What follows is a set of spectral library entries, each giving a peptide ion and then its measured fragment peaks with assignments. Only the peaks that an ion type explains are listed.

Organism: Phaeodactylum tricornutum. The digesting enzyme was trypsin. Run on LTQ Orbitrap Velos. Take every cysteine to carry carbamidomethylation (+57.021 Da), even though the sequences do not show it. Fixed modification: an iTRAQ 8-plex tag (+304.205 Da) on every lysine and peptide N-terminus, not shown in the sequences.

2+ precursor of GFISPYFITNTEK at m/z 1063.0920
136.076 7 imm(Y)
216.098 9 internal TN
261.123 25 internal PY
348.156 10 internal SPY
362.231 71 b1
408.191 20 internal PYF
451.315 30 y1
481.305 65 a2
495.224 10 internal SPYF
509.298 100 b2
580.364 7 y2
594.386 23 a3
622.383 42 b3
681.412 19 y3
691.403 19 b4-H2O
709.414 40 b4
795.452 7 y4
896.495 11 y5
941.536 14 a6
969.531 24 b6
1009.559 5 y6
1088.604 7 a7
1116.605 21 b7
1156.636 4 y7
1229.661 5 b8
Est. probability: 0.99